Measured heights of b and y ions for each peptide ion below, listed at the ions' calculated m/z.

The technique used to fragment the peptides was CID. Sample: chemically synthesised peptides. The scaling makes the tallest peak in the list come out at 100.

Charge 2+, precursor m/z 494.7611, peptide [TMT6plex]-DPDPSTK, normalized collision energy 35
<peaks>
- 248.1605 [2] [y2]
- 345.1971 [10] [b1]
- 432.2453 [88] [y4]
- 557.2769 [100] [b3]
- 644.3250 [7] [y6]
- 741.3616 [1] [b5]
</peaks>

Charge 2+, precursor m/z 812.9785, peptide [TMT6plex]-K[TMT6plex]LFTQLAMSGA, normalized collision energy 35
<peaks>
- 538.8470 [13] [b5^2]
- 587.4281 [3] [b1]
- 595.3891 [25] [b6^2]
- 630.9077 [100] [b7^2]
- 696.4279 [46] [b8^2]
- 700.5121 [2] [b2]
- 739.9439 [37] [b9^2]
- 768.4547 [11] [b10^2]
- 847.5806 [3] [b3]
- 948.6282 [2] [b4]
- 1076.6869 [4] [b5]
- 1189.7709 [4] [b6]
- 1260.8080 [5] [b7]
</peaks>

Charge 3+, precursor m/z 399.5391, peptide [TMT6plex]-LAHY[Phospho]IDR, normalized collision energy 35
<peaks>
- 175.1190 [37] [y1]
- 276.1788 [57] [b3^2]
- 290.1459 [10] [y2]
- 343.2543 [13] [b1]
- 392.1629 [18] [y5^2]
- 403.2299 [2] [y3]
- 414.2914 [77] [b2]
- 427.6815 [7] [y6^2]
- 454.2357 [14] [b5^2]
- 511.7491 [100] [b6^2]
- 551.3503 [33] [b3]
- 646.2596 [57] [y4]
</peaks>

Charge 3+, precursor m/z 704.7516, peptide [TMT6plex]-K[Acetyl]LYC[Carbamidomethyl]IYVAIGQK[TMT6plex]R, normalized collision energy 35
<peaks>
- 266.6920 [5] [y2^2]
- 330.7213 [15] [y3^2]
- 338.7152 [5] [b3^2]
- 359.2321 [13] [y4^2]
- 400.2757 [43] [b1]
- 415.7741 [13] [y5^2]
- 418.7305 [7] [b4^2]
- 451.2927 [20] [y6^2]
- 475.2726 [42] [b5^2]
- 500.8269 [9] [y7^2]
- 513.3598 [34] [b2]
- 532.3768 [2] [y2]
- 556.8042 [29] [b6^2]
- 582.3585 [19] [y8^2]
- 606.3384 [4] [b7^2]
- 638.9006 [10] [y9^2]
- 641.8570 [6] [b8^2]
- 660.4354 [18] [y3]
- 676.4232 [39] [b3]
- 698.3990 [4] [b9^2]
- 717.4569 [34] [y4]
- 718.9159 [16] [y10^2]
- 726.9097 [3] [b10^2]
- 790.9390 [2] [b11^2]
- 800.4476 [52] [y11^2]
- 830.5410 [25] [y5]
- 836.4538 [18] [b4]
- 856.9896 [100] [y12^2]
- 901.5781 [34] [y6]
- 949.5378 [46] [b5]
- 969.5680 [27] [b12^2]
- 1000.6465 [9] [y7]
- 1112.6012 [17] [b6]
- 1163.7098 [12] [y8]
- 1211.6696 [6] [b7]
- 1276.7938 [2] [y9]
- 1282.7067 [10] [b8]
- 1395.7908 [2] [b9]
- 1436.8245 [3] [y10]
- 1599.8878 [2] [y11]
- 1712.9719 [1] [y12]
</peaks>

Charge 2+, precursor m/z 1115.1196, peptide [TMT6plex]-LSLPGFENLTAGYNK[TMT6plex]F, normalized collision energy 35
<peaks>
- 343.2543 [5] [b1]
- 430.2863 [20] [b2]
- 523.3442 [3] [y2]
- 543.3704 [30] [b3]
- 637.3871 [7] [y3]
- 640.4232 [2] [b4]
- 697.4446 [3] [b5]
- 800.4504 [4] [y4]
- 843.9381 [10] [y13^2]
- 844.5130 [12] [b6]
- 857.4719 [23] [y5]
- 900.4801 [5] [y14^2]
- 928.5090 [16] [y6]
- 943.9962 [2] [y15^2]
- 973.5556 [13] [b7]
- 1029.5566 [18] [y7]
- 1032.5801 [34] [b15^2]
- 1087.5985 [12] [b8]
- 1142.6407 [6] [y8]
- 1200.6826 [10] [b9]
- 1256.6836 [16] [y9]
- 1301.7302 [8] [b10]
- 1372.7673 [10] [b11]
- 1385.7262 [11] [y10]
- 1429.7888 [5] [b12]
- 1532.7947 [4] [y11]
- 1589.8162 [8] [y12]
- 1592.8522 [5] [b13]
- 1686.8689 [100] [y13]
- 1706.8951 [5] [b14]
- 1799.9530 [5] [y14]
- 1886.9850 [13] [y15]
</peaks>

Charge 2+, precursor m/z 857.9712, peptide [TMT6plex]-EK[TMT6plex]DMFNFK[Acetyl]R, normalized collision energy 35
<peaks>
- 345.2245 [3] [y2]
- 359.2128 [4] [b1]
- 377.2057 [13] [y5^2]
- 442.7260 [1] [y6^2]
- 492.2929 [33] [y3]
- 606.3358 [7] [y4]
- 612.3284 [15] [b6^2]
- 678.8684 [34] [y8^2]
- 685.8625 [8] [b7^2]
- 716.4707 [8] [b2]
- 753.4042 [7] [y5]
- 770.9153 [42] [b8^2]
- 831.4976 [100] [b3]
- 884.4447 [94] [y6]
- 962.5381 [5] [b4]
- 999.4717 [6] [y7]
- 1109.6066 [8] [b5]
- 1223.6494 [34] [b6]
- 1356.7296 [6] [y8]
- 1370.7179 [6] [b7]
- 1540.8234 [18] [b8]
</peaks>

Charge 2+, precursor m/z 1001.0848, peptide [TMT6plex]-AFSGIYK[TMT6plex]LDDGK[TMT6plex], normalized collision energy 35
<peaks>
- 301.2073 [2] [b1]
- 376.2757 [40] [y1]
- 433.2972 [100] [y2]
- 448.2757 [10] [b2]
- 535.3077 [10] [b3]
- 548.3242 [48] [y3]
- 567.3502 [10] [y6^2]
- 592.3292 [14] [b4]
- 613.3709 [7] [b7^2]
- 648.8818 [10] [y7^2]
- 663.3511 [14] [y4]
- 669.9129 [12] [b8^2]
- 705.4133 [26] [b5]
- 727.4264 [48] [b9^2]
- 733.9346 [19] [y9^2]
- 776.4351 [12] [y5]
- 777.4506 [19] [y10^2]
- 784.9399 [64] [b10^2]
- 813.4506 [7] [b11^2]
- 850.9848 [36] [y11^2]
- 868.4766 [21] [b6]
- 1133.6930 [10] [y6]
- 1225.7345 [21] [b7]
- 1296.7563 [19] [y7]
- 1338.8186 [14] [b8]
- 1453.8456 [86] [b9]
- 1466.8619 [17] [y9]
- 1553.8939 [26] [y10]
- 1568.8724 [100] [b10]
- 1625.8939 [12] [b11]
- 1700.9624 [10] [y11]
</peaks>

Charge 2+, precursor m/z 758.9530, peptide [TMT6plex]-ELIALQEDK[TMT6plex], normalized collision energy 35
<peaks>
- 359.2128 [27] [b1]
- 374.7056 [2] [y4^2]
- 376.2757 [100] [y1]
- 431.2476 [2] [y5^2]
- 472.2969 [31] [b2]
- 491.3027 [17] [y2]
- 523.3082 [1] [y7^2]
- 579.8502 [2] [y8^2]
- 585.3809 [42] [b3]
- 620.3453 [19] [y3]
- 656.4180 [43] [b4]
- 748.4039 [10] [y4]
- 769.5021 [19] [b5]
- 861.4879 [24] [y5]
- 897.5607 [16] [b6]
- 932.5250 [49] [y6]
- 1026.6033 [13] [b7]
- 1045.6091 [22] [y7]
- 1141.6302 [68] [b8]
- 1158.6931 [25] [y8]
</peaks>

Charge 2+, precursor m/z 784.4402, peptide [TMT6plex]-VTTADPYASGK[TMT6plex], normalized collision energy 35
<peaks>
- 329.2386 [6] [b1]
- 376.2757 [2] [y1]
- 430.2863 [3] [b2]
- 433.2972 [11] [y2]
- 520.3292 [7] [y3]
- 531.3340 [6] [b3]
- 591.3663 [5] [y4]
- 602.3711 [8] [b4]
- 620.3246 [3] [y10^2]
- 717.3980 [95] [b5]
- 754.4297 [16] [y5]
- 851.4824 [100] [y6]
- 966.5094 [9] [y7]
- 977.5141 [2] [b7]
- 1037.5465 [4] [y8]
- 1048.5513 [3] [b8]
- 1135.5833 [12] [b9]
- 1138.5941 [3] [y9]
- 1192.6047 [1] [b10]
- 1239.6418 [10] [y10]
</peaks>

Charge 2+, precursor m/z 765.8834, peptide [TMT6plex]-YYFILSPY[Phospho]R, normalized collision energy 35
<peaks>
- 301.6203 [5] [y4^2]
- 358.1624 [6] [y5^2]
- 393.2336 [39] [b1]
- 414.7044 [2] [y6^2]
- 418.1486 [5] [y2]
- 488.2386 [12] [y7^2]
- 515.2014 [42] [y3]
- 556.2969 [54] [b2]
- 569.7703 [2] [y8^2]
- 602.2334 [72] [y4]
- 703.3653 [100] [b3]
- 715.3174 [55] [y5]
- 816.4493 [84] [b4]
- 828.4016 [39] [y6]
- 929.5334 [78] [b5]
- 975.4700 [51] [y7]
- 1016.5654 [59] [b6]
- 1113.6182 [6] [b7]
- 1138.5333 [50] [y8]
- 1356.6478 [24] [b8]
</peaks>

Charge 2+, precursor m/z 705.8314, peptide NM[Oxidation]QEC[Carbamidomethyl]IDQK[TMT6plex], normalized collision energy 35
<peaks>
- 262.0856 [13] [b2]
- 376.2757 [42] [y1]
- 390.1442 [7] [b3]
- 446.7416 [2] [y5^2]
- 504.3343 [45] [y2]
- 511.2629 [1] [y6^2]
- 519.1868 [25] [b4]
- 575.2922 [11] [y7^2]
- 619.3613 [100] [y3]
- 648.8099 [16] [y8^2]
- 679.2174 [17] [b5]
- 732.4453 [27] [y4]
- 792.3015 [16] [b6]
- 892.4760 [68] [y5]
- 907.3284 [17] [b7]
- 1021.5186 [34] [y6]
- 1035.3870 [11] [b8]
- 1149.5771 [26] [y7]
</peaks>

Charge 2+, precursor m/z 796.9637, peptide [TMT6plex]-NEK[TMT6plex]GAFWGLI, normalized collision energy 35
<peaks>
- 344.2131 [2] [b1]
- 473.2557 [4] [b2]
- 479.7897 [8] [b5^2]
- 488.2867 [1] [y4]
- 553.3240 [30] [b6^2]
- 646.3636 [34] [b7^2]
- 674.8743 [100] [b8^2]
- 731.4164 [93] [b9^2]
- 830.5136 [2] [b3]
- 887.5351 [1] [b4]
- 958.5722 [5] [b5]
- 1105.6406 [6] [b6]
- 1120.6716 [4] [y8]
- 1249.7142 [2] [y9]
</peaks>

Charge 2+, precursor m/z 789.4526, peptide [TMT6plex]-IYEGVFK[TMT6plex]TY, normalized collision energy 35
<peaks>
- 343.2543 [28] [b1]
- 472.2762 [3] [y6^2]
- 506.3176 [24] [b2]
- 618.3291 [1] [y8^2]
- 635.3602 [63] [b3]
- 640.3867 [18] [y3]
- 648.3918 [84] [b7^2]
- 692.3817 [25] [b4]
- 698.9156 [100] [b8^2]
- 791.4501 [4] [b5]
- 886.5236 [7] [y5]
- 938.5185 [11] [b6]
- 943.5450 [53] [y6]
- 1072.5876 [21] [y7]
- 1235.6510 [55] [y8]
</peaks>

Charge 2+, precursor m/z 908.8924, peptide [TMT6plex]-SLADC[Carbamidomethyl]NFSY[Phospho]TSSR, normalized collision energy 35
<peaks>
- 317.2022 [9] [b1]
- 349.1830 [2] [y3]
- 430.2863 [14] [b2]
- 450.2307 [6] [y4]
- 501.3234 [15] [b3]
- 601.2208 [1] [y9^2]
- 616.3503 [100] [b4]
- 693.2604 [5] [y5]
- 694.2529 [2] [y11^2]
- 750.7949 [2] [y12^2]
- 776.3810 [7] [b5]
- 780.2924 [12] [y6]
- 890.4240 [41] [b6]
- 927.3608 [10] [y7]
- 1037.4923 [17] [b7]
- 1041.4037 [9] [y8]
- 1124.5244 [8] [b8]
- 1201.4343 [32] [y9]
- 1316.4613 [15] [y10]
- 1367.5541 [4] [b9]
- 1387.4984 [14] [y11]
- 1468.6017 [3] [b10]
- 1500.5825 [7] [y12]
- 1642.6658 [3] [b12]
</peaks>